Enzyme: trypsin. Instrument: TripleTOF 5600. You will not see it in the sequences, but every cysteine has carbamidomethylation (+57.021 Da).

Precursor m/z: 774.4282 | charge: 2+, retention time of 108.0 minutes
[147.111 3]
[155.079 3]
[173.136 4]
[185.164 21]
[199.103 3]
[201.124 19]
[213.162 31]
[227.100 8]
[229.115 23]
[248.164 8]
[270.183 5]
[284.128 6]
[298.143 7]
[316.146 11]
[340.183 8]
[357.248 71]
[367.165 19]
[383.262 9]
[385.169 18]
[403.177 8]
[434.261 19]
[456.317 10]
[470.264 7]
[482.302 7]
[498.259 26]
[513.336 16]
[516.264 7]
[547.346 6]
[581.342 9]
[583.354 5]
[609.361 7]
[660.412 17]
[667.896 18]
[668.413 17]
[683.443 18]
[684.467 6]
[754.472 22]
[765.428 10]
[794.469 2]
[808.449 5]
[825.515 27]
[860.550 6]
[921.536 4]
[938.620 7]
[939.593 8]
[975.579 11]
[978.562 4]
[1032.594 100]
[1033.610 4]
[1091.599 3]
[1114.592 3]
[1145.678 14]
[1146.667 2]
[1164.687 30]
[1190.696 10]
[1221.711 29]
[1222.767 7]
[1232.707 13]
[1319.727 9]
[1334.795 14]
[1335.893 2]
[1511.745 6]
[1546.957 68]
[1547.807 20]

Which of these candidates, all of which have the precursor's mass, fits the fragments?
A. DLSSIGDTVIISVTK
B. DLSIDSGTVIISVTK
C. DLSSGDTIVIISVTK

A; DLSSIGDTVIISVTK. Matches (b and y ions) = 15 for A, 10 for B and 11 for C.

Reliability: 0.99
Peak identities:
147.111: y1
201.124: a2
229.115: b2
248.164: y2
298.143: b3-H2O
316.146: b3
385.169: b4-H2O
403.177: b4
434.261: y4
498.259: b5-H2O
516.264: b5
547.346: y5
765.428: parent-H2O++
860.550: y8
975.579: y9
1032.594: y10
1114.592: b11
1145.678: y11
1232.707: y12
1319.727: y13
Another precursor seems to contribute: VILGPELAAGLGVPLK (2+, m/z 773.98): y3 357.248, b4 383.262, y4 456.317, y5 513.336, b6 609.361, y7 683.443, y9 825.515, b10 921.536, y13 1221.711, y14 1334.795